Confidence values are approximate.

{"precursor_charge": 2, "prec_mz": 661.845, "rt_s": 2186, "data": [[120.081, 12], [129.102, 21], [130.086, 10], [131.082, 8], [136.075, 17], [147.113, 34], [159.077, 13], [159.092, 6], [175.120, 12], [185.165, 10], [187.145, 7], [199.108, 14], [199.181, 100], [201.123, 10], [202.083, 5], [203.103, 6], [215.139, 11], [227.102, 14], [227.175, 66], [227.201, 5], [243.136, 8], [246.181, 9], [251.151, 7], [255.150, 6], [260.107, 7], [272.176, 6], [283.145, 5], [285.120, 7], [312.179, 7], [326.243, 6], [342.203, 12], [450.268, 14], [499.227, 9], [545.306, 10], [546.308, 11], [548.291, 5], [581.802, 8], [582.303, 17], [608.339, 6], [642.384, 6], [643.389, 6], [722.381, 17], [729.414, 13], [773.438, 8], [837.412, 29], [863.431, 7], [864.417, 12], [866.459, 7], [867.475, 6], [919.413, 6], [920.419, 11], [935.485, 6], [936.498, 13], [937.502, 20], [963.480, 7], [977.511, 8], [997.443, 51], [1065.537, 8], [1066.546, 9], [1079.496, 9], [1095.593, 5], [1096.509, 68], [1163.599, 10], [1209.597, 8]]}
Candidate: ILVC[Carbamidomethyl]DNGTGFVK
Confidence: 0.85
Alternative assignments: IIVC[Carbamidomethyl]DNGTGFVK, probability 0.10
Molecular formula: C58H95N15O18S; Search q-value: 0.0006; Neutral mass: 1321.675 Da
Fragment assignments for the leading candidate:
* 120.081 = immonium F
* 129.102 = y1-H2O
* 130.086 = y1-NH3
* 131.082 = internal GT-CO
* 147.113 = y1
* 159.077 = internal GT
* 199.181 = a2
* 227.175 = b2
* 246.181 = y2
* 260.107 = internal VC[Carbamidomethyl]
* 326.243 = b3
* 450.268 = y4
* 499.227 = y9^2
* 608.339 = y6
* 722.381 = y7
* 837.412 = y8
* 997.443 = y9
* 1079.496 = y10-NH3
* 1096.509 = y10
* 1209.597 = y11

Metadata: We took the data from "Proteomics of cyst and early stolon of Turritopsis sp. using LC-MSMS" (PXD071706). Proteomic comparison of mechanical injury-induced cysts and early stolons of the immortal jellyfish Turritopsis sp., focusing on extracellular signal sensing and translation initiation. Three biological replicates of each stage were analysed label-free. Sample conditions: organism: Turritopsis sp; material: early stolon; treatment: mechanical injury. Enzymatic digestion was performed using trypsin. Precursors were fragmented using HCD; instrument: LTQ Orbitrap.